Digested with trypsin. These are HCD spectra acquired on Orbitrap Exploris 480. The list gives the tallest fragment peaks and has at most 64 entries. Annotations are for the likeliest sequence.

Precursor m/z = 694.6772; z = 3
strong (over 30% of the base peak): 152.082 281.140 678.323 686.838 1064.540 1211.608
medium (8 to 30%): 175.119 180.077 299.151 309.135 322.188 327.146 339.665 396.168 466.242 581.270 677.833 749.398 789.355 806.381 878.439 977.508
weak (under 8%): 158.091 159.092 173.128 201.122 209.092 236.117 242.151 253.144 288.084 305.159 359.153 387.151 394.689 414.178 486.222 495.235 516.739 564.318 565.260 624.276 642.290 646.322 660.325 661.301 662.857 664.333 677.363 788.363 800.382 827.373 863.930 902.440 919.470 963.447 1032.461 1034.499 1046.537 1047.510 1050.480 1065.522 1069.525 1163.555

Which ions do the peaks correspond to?
158.091 = y1-17 | 175.119 = y1 | 288.084 = b3 | 299.151 = b6-17^2 | 305.159 = y2-17 | 322.188 = y2 | 339.665 = y6^2 | 387.151 = b4 | 394.689 = y7-18^2 | 466.242 = y4 | 486.222 = b5 | 516.739 = b10-18^2 | 581.270 = y5 | 661.301 = y6-17 | 678.323 = y6 | 789.355 = y7-17 | 800.382 = b8 | 806.381 = y7 | 902.440 = y8-17 | 919.470 = y8 | 963.447 = b9 | 1032.461 = b10-18 | 1050.480 = b10 | 1163.555 = b11

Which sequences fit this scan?
  DGDVVKGEYSLLQPDGSFR (prob. 0.99)

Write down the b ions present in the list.
b3, b4, b5, b8, b9, b10 and b11.

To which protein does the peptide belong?
Cuticle protein (bmwcp4, Q9BPR5), residues 199 to 217; the same sequence is also encoded elsewhere (other genes: 2).